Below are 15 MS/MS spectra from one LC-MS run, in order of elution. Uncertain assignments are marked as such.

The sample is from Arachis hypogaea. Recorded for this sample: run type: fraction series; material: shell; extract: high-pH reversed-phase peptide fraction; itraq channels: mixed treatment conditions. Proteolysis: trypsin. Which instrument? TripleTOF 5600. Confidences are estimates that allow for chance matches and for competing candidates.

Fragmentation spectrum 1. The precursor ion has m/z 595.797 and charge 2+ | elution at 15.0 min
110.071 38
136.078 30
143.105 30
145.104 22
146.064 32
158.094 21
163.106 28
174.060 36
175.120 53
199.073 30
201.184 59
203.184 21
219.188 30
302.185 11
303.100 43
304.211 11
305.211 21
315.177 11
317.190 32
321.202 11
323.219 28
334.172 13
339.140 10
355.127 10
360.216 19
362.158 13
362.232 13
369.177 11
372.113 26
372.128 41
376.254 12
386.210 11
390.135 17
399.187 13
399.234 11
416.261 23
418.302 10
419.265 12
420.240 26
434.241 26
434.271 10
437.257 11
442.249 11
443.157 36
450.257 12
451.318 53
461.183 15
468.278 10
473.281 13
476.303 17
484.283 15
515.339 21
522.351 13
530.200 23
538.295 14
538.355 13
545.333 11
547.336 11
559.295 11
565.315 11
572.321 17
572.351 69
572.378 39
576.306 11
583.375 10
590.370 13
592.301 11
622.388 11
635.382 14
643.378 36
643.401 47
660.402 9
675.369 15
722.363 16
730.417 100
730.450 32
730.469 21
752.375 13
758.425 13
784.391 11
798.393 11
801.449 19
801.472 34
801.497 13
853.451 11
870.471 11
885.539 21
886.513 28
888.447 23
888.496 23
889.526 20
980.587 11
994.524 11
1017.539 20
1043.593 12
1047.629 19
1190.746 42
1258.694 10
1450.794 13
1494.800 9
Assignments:
175.120 y1
317.190 y3
416.261 y4
515.339 y5
572.351 y6
643.378 y7
730.417 y8
801.449 y9
888.496 y10
1017.539 y11
174.060 b1
303.100 b2
390.135 b3
158.094 y1-NH3
399.234 y4-NH3
870.471 y10-H2O
372.128 b3-H2O
443.157 b4-H2O
530.200 b5-H2O
146.064 a1
Candidate peptides:
- [Acetyl]-MESASAGVVAAR | 0.99
Theoretical neutral mass: 1189.5761 Da
Share of listed intensity explained: 32%
Source protein: J domain-containing protein (Ahy_B03g065578, A0A445A1Y9)
Residues the ladder does not order: none

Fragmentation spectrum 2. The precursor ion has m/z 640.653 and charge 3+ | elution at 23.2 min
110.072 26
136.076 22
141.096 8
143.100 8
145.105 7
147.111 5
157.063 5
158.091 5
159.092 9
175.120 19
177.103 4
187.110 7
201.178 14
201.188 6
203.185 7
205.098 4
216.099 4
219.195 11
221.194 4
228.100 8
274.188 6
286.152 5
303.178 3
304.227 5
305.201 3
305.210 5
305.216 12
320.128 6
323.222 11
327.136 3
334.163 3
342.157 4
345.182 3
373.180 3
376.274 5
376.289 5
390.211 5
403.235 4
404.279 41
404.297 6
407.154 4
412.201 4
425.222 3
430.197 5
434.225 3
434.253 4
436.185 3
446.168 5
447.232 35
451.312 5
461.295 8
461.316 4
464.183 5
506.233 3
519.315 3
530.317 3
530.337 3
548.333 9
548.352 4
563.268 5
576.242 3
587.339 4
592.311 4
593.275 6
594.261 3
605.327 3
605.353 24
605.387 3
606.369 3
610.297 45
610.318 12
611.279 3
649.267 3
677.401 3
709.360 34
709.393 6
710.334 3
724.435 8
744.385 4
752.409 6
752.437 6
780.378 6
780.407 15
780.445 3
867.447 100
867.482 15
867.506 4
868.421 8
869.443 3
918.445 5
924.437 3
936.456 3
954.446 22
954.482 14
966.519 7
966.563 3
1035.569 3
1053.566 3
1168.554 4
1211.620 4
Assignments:
175.120 y1
303.178 y2
390.211 y3
447.232 y4
610.297 y5
709.360 y6
780.407 y7
434.225 y8 2+
954.482 y9
1168.554 y11
404.279 b1
461.295 b2
548.333 b3
605.353 b4
752.437 b5
867.447 b6
966.519 b7
1053.566 b8
1211.620 b10
158.091 y1-NH3
286.152 y2-NH3
373.180 y3-NH3
430.197 y4-NH3
593.275 y5-NH3
425.222 y8-H2O 2+
936.456 y9-H2O
530.317 b3-H2O
587.339 b4-H2O
376.289 a1
724.435 a5
177.103 int. GF-CO
187.110 int. VS
205.098 int. GF
216.099 int. SQ
407.154 int. SGFD
436.185 int. YGSQ
136.076 imm. Y
305.216 whole tag
Candidate peptides:
- [iTRAQ8plex]-VGSGFDVSSAVYGSQR | 0.99
Theoretical neutral mass: 1918.9692 Da
Share of listed intensity explained: 57%
Residues the ladder does not order: none

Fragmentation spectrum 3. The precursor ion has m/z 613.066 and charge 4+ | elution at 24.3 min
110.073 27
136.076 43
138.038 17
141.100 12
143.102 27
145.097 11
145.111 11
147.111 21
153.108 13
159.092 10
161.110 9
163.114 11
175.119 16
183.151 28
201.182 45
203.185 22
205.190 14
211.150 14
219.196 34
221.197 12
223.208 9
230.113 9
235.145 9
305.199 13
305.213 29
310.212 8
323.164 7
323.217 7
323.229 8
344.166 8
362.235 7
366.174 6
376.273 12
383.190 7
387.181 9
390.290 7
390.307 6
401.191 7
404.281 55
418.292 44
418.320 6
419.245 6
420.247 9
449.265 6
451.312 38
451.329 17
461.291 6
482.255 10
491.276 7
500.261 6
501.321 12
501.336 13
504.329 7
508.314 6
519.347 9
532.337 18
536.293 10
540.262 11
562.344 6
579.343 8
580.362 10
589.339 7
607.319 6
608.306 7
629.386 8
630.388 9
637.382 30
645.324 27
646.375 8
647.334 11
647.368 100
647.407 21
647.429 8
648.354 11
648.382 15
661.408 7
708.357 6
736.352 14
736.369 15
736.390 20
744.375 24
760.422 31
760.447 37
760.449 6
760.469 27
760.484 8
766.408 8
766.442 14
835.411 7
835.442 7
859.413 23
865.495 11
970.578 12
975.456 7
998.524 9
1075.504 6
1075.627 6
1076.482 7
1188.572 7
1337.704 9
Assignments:
451.312 y1
637.382 y2
362.235 b1
449.265 b2
536.293 b3
736.369 b5
835.442 b6
998.524 b7
110.073 imm. H
136.076 imm. Y
159.092 imm. W
305.213 whole tag
Candidate peptides:
- [iTRAQ8plex]-GSSAEVYLYGGHVTSWK[iTRAQ8plex] | 0.90
Theoretical neutral mass: 2448.2899 Da
Share of listed intensity explained: 16%
Residues the ladder does not order: A4-E5, L8-S15

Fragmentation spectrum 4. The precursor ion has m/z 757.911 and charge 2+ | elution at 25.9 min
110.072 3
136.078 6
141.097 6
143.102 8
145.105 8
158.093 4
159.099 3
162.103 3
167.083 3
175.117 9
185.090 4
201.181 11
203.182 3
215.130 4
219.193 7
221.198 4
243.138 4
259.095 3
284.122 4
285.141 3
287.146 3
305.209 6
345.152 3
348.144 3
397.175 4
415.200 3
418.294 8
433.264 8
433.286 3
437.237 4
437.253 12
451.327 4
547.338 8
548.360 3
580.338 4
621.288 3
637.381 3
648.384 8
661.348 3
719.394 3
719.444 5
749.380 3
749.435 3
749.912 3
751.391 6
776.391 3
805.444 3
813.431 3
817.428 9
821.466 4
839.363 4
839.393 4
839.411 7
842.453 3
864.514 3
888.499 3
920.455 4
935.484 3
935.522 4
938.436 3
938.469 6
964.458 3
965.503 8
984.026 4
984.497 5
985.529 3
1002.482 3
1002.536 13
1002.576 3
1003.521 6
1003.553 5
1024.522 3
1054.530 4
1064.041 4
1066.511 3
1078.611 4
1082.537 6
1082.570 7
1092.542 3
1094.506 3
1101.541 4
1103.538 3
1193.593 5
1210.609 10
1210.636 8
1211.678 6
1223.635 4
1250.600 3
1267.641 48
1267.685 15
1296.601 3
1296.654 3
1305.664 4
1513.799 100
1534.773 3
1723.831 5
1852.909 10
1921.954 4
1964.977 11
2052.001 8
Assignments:
175.117 y1
437.253 y3
821.466 y7
935.484 y8
1082.570 y9
433.264 b1
580.338 b2
751.391 b4
158.093 y1-NH3
136.078 imm. Y
305.209 whole tag
Candidate peptides:
- [iTRAQ8plex]-QFNGLVDVYR | 0.90
Theoretical neutral mass: 1513.8196 Da
Share of listed intensity explained: 11%
Residues the ladder does not order: L5-D7, V8-Y9

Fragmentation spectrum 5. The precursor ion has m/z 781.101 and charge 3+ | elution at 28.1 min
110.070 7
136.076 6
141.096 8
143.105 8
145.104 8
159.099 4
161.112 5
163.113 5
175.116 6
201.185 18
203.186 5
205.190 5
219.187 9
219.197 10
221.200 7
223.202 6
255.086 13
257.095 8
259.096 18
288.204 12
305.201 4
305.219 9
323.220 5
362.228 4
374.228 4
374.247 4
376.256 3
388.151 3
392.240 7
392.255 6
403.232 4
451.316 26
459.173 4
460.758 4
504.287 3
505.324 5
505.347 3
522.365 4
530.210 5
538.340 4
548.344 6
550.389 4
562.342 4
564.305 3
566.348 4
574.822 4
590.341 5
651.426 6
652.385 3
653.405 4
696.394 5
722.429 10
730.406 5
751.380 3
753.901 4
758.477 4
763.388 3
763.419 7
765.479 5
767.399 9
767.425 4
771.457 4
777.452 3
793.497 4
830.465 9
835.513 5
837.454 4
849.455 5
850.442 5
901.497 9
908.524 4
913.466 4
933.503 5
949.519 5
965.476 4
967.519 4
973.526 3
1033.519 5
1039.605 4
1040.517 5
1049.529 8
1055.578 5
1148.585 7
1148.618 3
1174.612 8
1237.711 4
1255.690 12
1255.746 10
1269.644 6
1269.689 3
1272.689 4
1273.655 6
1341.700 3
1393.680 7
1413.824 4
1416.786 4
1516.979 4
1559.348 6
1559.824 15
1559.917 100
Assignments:
451.316 y1
550.389 y2
722.429 y4
835.513 y5
849.455 b5
460.758 b6 2+
1049.529 b7
1148.618 b8
1393.680 b10
753.901 b11 2+
110.070 imm. H
Candidate peptides:
- [iTRAQ8plex]-HGHNVAEVMNLIGDVK[iTRAQ8plex] | 0.90
Theoretical neutral mass: 2340.2834 Da
Share of listed intensity explained: 12%
Residues the ladder does not order: H1-V5, M9-N10, G13-D14

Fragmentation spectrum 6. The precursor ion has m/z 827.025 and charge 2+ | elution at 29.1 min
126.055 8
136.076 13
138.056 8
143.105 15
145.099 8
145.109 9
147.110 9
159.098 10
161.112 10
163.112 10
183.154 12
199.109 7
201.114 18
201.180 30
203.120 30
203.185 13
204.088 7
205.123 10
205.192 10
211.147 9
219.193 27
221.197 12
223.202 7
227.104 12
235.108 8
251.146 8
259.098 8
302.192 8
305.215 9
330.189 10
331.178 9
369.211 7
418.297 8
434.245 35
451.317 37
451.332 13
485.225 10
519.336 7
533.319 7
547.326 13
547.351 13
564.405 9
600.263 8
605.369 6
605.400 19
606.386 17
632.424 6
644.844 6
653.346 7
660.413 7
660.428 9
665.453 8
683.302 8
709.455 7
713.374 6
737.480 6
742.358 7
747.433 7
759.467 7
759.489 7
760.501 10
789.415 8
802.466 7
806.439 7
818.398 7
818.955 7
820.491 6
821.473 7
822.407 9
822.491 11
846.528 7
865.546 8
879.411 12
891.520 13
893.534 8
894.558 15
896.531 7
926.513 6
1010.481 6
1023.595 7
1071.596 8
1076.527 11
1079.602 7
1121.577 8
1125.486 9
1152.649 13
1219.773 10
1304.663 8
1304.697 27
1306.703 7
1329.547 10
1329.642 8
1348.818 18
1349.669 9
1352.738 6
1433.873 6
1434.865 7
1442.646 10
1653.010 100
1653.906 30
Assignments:
451.317 y1
564.405 y2
894.558 y6
1219.773 y9
660.428 b3
759.489 b4
846.528 b5
519.336 a2
632.424 a3
305.215 whole tag
Candidate peptides:
- [iTRAQ8plex]-ELLVSVGSIK[iTRAQ8plex] | 0.90
Theoretical neutral mass: 1652.0334 Da
Share of listed intensity explained: 10%
Residues the ladder does not order: V6-S8

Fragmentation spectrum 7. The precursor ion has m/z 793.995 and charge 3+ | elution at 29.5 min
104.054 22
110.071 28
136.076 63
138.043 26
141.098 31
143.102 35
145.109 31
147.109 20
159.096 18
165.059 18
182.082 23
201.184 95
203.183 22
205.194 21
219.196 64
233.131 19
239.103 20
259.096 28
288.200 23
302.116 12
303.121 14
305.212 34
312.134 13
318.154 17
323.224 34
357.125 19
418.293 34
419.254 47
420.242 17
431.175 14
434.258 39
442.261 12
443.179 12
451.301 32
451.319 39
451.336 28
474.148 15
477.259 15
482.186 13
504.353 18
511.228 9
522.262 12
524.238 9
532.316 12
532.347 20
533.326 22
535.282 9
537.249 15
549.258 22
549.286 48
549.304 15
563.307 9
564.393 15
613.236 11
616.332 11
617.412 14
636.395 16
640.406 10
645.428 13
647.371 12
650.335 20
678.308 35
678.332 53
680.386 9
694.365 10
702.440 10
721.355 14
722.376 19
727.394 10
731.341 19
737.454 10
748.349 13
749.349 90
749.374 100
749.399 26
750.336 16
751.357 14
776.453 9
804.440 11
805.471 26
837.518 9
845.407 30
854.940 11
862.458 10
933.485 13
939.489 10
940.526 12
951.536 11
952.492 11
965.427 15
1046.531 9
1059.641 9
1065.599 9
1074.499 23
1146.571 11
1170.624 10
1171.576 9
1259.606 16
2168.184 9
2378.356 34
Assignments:
182.082 y1
239.103 y2
434.258 b1
549.286 b2
678.332 b3
749.374 b4
1074.499 b7
1259.606 b10
731.341 b4-H2O
650.335 a3
104.054 imm. M
136.076 imm. Y
305.212 whole tag
Candidate peptides:
- [iTRAQ8plex]-EDEAPPMAGGMGGM[Oxidation]GGMGGMGY | 0.25
- [iTRAQ8plex]-EDEAPPMAGGM[Oxidation]GGMGGMGGMGY | 0.25
- [iTRAQ8plex]-EDEAPPMAGGMGGMGGM[Oxidation]GGMGY | 0.20
- [iTRAQ8plex]-EDEAPPMAGGMGGMGGMGGM[Oxidation]GY | 0.20
Positional isomers that this scan does not fully resolve.
Source protein: Chaperonin CPN60-2 (Ahy_A09g042888, A0A445BH25)

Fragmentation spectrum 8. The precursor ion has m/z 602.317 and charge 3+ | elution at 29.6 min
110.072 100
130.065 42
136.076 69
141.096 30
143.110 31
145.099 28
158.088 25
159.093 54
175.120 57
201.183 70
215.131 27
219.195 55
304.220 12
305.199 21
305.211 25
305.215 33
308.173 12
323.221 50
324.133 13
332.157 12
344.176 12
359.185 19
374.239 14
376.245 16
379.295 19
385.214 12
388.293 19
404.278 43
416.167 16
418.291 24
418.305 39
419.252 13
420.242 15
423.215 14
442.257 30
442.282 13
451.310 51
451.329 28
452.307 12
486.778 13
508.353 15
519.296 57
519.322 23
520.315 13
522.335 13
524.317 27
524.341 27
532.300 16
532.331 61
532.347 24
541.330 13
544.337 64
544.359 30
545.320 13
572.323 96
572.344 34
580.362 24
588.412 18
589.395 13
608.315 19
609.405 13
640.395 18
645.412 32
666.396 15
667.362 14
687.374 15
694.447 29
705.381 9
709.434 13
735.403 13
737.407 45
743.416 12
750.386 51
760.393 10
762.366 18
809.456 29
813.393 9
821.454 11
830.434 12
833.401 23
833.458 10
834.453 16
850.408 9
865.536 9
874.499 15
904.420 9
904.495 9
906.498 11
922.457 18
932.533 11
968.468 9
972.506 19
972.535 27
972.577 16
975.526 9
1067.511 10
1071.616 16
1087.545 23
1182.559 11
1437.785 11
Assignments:
175.120 y1
524.341 y4
694.447 y6
809.456 y7
972.535 y8
486.778 y8 2+
1087.545 y9
418.291 b1
532.347 b2
833.458 b4
1182.559 b7
110.072 imm. H
136.076 imm. Y
159.093 imm. W
305.215 whole tag
Candidate peptides:
- [iTRAQ8plex]-LNWDYDAVHIVR | 0.99
Theoretical neutral mass: 1803.9575 Da
Share of listed intensity explained: 22%
Residues the ladder does not order: H9-V11

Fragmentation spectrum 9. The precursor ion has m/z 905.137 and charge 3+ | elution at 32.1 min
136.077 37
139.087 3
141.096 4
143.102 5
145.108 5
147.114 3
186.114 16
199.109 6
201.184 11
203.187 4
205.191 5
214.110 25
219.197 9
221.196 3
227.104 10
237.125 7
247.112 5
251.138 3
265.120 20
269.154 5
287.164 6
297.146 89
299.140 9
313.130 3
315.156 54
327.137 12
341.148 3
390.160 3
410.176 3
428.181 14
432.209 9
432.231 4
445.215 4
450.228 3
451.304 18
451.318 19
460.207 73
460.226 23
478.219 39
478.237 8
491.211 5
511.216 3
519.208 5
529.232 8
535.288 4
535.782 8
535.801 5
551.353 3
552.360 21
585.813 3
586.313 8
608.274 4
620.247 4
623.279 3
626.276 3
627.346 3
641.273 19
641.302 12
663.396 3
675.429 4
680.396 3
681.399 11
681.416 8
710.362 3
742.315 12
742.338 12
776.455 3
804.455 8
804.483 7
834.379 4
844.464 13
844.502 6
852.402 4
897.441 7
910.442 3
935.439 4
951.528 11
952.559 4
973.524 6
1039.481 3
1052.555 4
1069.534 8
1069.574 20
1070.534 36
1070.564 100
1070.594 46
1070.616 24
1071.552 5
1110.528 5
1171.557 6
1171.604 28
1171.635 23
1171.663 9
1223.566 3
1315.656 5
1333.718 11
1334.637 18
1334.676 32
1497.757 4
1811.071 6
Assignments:
451.318 y1
680.396 y3
910.442 y5
1039.481 y6
1110.528 y7
675.429 b4
804.483 b5
951.528 b6
Candidate peptides:
- [iTRAQ8plex]-GSILEFPDQQALAEDDDNK[iTRAQ8plex] | 0.90
Theoretical neutral mass: 2712.3704 Da
Share of listed intensity explained: 4%
Source protein: Myb-like domain-containing protein (Ahy_A03g012099, A0A445DSK6)
Residues the ladder does not order: G1-L4, P7-L12, D17-N18

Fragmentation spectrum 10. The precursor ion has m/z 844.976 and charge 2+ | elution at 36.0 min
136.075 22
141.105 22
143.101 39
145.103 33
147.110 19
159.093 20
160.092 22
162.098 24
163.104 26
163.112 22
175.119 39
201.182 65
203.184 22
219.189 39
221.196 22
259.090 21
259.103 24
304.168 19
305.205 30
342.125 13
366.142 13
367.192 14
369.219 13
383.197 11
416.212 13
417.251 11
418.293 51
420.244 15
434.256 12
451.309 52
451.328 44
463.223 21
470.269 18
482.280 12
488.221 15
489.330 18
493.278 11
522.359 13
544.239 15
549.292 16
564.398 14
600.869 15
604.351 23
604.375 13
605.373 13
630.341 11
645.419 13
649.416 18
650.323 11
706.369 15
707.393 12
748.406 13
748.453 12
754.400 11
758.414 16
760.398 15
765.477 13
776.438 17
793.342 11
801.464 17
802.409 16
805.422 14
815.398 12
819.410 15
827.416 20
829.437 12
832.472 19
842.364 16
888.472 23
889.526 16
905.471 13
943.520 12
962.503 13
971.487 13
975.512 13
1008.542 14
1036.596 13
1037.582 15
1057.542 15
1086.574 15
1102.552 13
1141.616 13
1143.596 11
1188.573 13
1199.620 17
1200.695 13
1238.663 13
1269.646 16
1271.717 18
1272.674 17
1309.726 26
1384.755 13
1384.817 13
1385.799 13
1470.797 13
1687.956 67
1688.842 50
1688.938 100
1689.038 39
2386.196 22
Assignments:
451.309 y1
522.359 y2
418.293 b1
489.330 b2
604.351 b3
776.438 b5
889.526 b6
1036.596 b7
1238.663 b9
758.414 b5-H2O
Candidate peptides:
- [iTRAQ8plex]-LADTALFMAK[iTRAQ8plex] | 0.90
Theoretical neutral mass: 1687.9792 Da
Share of listed intensity explained: 11%
Residues the ladder does not order: T4-A5

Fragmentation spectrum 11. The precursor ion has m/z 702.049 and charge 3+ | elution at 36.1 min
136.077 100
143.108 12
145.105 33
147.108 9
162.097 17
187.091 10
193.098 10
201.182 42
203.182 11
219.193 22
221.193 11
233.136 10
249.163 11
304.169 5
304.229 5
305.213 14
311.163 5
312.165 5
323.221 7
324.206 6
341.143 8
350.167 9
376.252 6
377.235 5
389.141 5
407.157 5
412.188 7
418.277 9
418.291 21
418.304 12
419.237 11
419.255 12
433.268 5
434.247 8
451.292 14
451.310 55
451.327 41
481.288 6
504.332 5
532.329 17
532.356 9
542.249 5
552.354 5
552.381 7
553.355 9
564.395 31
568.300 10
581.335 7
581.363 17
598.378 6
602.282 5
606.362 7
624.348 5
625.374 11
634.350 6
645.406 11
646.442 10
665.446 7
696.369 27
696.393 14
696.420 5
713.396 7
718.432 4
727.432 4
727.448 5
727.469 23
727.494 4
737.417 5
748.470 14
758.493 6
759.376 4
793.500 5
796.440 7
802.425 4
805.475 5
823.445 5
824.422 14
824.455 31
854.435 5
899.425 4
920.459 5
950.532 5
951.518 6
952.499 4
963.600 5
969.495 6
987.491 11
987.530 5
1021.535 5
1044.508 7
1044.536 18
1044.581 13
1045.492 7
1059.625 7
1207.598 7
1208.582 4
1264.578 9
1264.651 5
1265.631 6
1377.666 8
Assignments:
451.310 y1
564.395 y2
727.469 y3
418.291 b1
581.363 b2
696.393 b3
824.455 b4
987.491 b5
1044.536 b6
1207.598 b7
696.369 y9-NH3 2+
969.495 b5-H2O
553.355 a2
407.157 int. YDQ
136.077 imm. Y
305.213 whole tag
Candidate peptides:
- [iTRAQ8plex]-LYDQYGYGIYIK[iTRAQ8plex] | 0.99
Theoretical neutral mass: 2103.1502 Da
Share of listed intensity explained: 35%
Residues the ladder does not order: G8-I9

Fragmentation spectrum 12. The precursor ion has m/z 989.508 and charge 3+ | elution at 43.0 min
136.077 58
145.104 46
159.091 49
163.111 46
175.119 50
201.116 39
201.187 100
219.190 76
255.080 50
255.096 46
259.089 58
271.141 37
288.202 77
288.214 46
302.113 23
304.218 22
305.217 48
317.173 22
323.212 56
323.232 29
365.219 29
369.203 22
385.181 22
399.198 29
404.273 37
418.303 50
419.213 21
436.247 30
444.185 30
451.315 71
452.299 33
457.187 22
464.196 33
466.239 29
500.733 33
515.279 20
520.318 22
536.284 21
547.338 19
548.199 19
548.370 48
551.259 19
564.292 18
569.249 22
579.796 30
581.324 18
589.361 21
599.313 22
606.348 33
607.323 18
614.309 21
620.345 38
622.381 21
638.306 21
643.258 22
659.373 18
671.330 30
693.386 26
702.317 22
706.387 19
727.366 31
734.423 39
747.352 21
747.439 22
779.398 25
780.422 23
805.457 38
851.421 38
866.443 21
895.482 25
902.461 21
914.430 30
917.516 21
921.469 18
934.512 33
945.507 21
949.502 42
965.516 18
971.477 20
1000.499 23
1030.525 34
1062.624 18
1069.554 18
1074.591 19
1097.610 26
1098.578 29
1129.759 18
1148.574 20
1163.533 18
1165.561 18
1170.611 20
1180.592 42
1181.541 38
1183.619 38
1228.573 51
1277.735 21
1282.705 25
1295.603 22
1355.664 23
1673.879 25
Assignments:
175.119 y1
1295.603 y11
436.247 b1
606.348 b3
734.423 b5
805.457 b6
934.512 b7
536.284 b8 2+
579.796 b9 2+
1163.533 y10-NH3
659.373 b4-H2O
136.077 imm. Y
159.091 imm. W
Candidate peptides:
- [iTRAQ8plex]-MVAAGAEHSVAITEDGELYGWGWGR | 0.90
Theoretical neutral mass: 2965.4335 Da
Share of listed intensity explained: 14%
Residues the ladder does not order: V2-A3, A4-G5, V10-E14, D15-G24

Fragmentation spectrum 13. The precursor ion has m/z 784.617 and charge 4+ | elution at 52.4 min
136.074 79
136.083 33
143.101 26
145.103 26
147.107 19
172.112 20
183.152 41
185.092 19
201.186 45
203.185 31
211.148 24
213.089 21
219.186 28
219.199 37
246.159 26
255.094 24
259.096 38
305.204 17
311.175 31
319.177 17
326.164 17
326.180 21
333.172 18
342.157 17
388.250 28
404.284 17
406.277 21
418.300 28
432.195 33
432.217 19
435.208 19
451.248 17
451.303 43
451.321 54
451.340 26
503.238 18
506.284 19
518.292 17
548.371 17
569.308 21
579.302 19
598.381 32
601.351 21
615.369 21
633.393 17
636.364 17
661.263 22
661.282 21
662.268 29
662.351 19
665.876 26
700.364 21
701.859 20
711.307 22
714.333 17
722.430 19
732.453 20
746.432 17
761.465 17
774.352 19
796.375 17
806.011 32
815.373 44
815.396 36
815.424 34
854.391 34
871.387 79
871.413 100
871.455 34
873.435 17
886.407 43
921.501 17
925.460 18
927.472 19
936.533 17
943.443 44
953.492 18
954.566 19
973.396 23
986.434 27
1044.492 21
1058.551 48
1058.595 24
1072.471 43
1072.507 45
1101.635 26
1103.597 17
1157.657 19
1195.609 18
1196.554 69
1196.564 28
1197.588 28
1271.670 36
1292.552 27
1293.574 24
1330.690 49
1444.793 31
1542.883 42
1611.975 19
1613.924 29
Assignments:
432.195 y3
661.263 y5
774.352 y6
871.413 y7
986.434 y8
1196.564 y10
700.364 b3
815.396 b4
886.407 b5
943.443 b6
1072.507 b7
1292.552 b9
854.391 y7-NH3
1044.492 a7
136.074 imm. Y
Candidate peptides:
- [iTRAQ8plex]-TYMDAGEYGFGLQAMPLDPLNDC[Carbamidomethyl]PR | 0.90
Theoretical neutral mass: 3134.4454 Da
Share of listed intensity explained: 21%
Residues the ladder does not order: T1-M3, Y8-G9, F10-M15, P16-L17, N21-D22, C23-R25

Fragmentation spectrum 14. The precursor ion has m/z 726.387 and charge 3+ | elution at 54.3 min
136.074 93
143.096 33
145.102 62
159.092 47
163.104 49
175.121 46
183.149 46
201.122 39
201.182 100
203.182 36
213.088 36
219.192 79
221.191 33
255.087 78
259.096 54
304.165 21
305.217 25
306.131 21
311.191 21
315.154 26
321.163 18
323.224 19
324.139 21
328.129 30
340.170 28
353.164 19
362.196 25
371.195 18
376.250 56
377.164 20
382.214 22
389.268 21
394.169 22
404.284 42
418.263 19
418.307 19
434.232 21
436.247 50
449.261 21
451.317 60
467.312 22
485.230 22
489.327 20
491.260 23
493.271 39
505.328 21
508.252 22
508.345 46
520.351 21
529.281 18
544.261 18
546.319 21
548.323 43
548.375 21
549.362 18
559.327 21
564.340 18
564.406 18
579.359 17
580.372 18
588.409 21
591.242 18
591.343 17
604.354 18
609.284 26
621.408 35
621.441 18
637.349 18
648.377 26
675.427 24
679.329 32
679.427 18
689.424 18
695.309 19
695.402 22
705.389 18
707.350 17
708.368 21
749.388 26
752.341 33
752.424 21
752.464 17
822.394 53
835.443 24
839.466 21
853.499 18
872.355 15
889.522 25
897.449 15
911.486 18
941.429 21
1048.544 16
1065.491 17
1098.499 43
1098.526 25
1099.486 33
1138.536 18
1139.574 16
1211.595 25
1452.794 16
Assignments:
451.317 y1
508.345 y2
752.464 y4
853.499 y5
529.281 y11 3+
436.247 b1
493.271 b2
822.394 b5
1098.499 b7
1211.595 b8
1452.794 y10-H2O
564.340 a3
Candidate peptides:
- [iTRAQ8plex]-MGVDDFELLTMIGK[iTRAQ8plex] | 0.90
Theoretical neutral mass: 2176.1733 Da
Share of listed intensity explained: 14%
Residues the ladder does not order: F6-E7, M11-I12

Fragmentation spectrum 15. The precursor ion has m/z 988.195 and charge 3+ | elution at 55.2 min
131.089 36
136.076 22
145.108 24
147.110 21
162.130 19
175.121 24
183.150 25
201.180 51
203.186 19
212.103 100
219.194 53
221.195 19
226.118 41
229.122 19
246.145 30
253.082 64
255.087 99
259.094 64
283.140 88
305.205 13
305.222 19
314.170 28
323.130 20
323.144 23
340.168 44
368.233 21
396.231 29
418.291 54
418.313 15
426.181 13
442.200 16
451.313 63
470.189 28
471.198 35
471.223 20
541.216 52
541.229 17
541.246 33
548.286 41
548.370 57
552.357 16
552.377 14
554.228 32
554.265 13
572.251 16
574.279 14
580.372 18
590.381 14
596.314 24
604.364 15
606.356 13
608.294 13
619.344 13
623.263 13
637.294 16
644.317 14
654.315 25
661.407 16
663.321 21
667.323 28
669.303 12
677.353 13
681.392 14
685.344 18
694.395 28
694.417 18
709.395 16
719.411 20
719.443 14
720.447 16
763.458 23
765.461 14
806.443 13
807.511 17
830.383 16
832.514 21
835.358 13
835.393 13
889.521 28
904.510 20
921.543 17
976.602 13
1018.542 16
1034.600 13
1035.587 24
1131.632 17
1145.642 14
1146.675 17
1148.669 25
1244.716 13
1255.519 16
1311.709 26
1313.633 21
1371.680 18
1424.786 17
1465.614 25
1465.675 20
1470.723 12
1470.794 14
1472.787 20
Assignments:
451.313 y1
580.372 y2
694.395 y3
921.543 y5
1035.587 y6
1148.669 y7
1311.709 y8
1424.786 y9
259.094 b2
470.189 b4
541.229 b5
654.315 b6
904.510 y5-NH3
1018.542 y6-NH3
1131.632 y7-NH3
637.294 b6-NH3
136.076 imm. Y
Candidate peptides:
- [Acetyl]-SEPNAIAEIPQNMTIYINNLNEK[iTRAQ8plex] | 0.99
Theoretical neutral mass: 2961.5060 Da
Share of listed intensity explained: 18%
Source protein: RRM domain-containing protein (Ahy_B06g080555, A0A444YIA4)
Residues the ladder does not order: S1-E2, P3-N4, A7-T14, N19-L20